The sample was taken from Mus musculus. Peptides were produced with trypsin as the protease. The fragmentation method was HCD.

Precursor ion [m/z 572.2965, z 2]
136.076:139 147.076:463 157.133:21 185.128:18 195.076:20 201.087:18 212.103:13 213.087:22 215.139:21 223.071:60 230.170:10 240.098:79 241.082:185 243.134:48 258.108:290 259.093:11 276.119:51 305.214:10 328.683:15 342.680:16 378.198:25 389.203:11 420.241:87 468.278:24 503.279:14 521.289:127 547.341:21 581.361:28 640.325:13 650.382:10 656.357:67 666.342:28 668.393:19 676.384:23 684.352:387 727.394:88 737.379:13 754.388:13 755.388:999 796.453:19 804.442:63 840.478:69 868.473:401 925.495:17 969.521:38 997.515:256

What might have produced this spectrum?
(tmtpro)-DTYALEQ
Probability: 0.99

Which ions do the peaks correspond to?
136.08	Y immonium
147.08	y1
157.13	int(AL-CO)
185.13	int(AL)
215.14	int(LE-CO)
243.13	int(LE)
258.11	y2-H2O
259.09	y2-NH3
276.12	y2
305.21	intact tag
389.20	y3
420.24	b1
503.28	b2-H2O
521.29	b2
656.36	a3
666.34	b3-H2O
684.35	b3
727.39	a4
737.38	b4-H2O
755.39	b4
840.48	a5
868.47	b5
969.52	a6
997.52	b6